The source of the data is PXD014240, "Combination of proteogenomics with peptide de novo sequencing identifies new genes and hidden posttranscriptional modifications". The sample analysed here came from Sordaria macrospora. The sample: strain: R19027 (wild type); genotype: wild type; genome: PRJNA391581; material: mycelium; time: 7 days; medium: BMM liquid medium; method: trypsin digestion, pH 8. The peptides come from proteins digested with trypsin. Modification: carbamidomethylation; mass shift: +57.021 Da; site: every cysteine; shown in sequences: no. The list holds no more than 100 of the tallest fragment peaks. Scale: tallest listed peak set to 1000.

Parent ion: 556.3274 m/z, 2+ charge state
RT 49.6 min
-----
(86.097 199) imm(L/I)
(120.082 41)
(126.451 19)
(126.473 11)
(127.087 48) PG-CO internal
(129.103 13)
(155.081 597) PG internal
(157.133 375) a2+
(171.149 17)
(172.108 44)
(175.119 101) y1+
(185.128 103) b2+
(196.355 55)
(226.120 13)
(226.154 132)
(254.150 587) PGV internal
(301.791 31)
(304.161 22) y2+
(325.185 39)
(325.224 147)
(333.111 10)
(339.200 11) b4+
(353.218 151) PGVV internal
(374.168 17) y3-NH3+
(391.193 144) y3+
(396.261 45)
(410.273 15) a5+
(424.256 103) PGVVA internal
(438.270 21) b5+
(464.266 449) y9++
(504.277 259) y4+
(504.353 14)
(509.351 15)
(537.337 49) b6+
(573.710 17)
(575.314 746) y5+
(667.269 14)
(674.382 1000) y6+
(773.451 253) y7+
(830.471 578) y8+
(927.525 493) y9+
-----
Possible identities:
#1 ALPGVVALSER (very strong, 99%)
Modifications: none
Formula: C49H86N14O15
Monoisotopic mass: 1110.6397 Da
Cleavages seen: 9 of 10
Source protein: Phosphoglycerate kinase (SMACR_03048, A0A8S8ZW14)
Organism: Sordaria macrospora
Order not shown by the fragments: A1-L2